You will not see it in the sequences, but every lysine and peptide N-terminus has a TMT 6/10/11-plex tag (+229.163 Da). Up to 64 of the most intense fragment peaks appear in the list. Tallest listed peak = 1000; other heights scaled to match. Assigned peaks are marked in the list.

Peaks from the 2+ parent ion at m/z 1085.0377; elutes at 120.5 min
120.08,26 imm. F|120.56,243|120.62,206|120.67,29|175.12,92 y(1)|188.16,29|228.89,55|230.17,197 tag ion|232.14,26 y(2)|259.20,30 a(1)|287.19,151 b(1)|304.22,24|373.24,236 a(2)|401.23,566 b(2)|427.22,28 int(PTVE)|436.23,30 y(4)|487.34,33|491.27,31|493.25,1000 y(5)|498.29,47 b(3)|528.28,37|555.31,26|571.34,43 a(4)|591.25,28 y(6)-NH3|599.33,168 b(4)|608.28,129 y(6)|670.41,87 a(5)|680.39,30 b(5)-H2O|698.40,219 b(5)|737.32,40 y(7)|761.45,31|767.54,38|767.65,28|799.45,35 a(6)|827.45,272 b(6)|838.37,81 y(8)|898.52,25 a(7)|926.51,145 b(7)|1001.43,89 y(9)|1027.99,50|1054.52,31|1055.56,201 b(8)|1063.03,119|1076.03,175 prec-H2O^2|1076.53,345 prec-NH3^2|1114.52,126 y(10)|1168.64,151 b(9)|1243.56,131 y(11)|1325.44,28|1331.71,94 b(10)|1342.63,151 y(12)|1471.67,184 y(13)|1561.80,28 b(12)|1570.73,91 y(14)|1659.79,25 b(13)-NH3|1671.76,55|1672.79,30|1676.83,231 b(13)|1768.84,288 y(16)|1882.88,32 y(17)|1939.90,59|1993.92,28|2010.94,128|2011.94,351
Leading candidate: GNPTVEVELYTEDGGFGR
Est. probability: 99%
Next best: -
Mods: only the fixed ones | Monoisotopic mass: 2168.0589 Da | Share of listed intensity explained: 78% | From protein: Enolase (eno, A0A171JAF8) | Position in protein: 17-34 | Observed mass: 2168.061 Da | Order taken from the database: G15-F16

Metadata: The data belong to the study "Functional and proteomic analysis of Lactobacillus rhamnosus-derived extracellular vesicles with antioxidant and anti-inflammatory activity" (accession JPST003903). Organism of origin: Lacticaseibacillus rhamnosus. Experimental condition: strain: BS-Pro-8 (KCTC 15876BP); material: bacterial vesicles (extracellular vesicles and cell-derived vesicles, pooled); method: TMT 6-plex, nano-LC C18, Orbitrap Exploris 480; tmt channels: extracellular vesicles and cell-derived vesicles. The enzyme used for digestion was trypsin. Frag. method: HCD.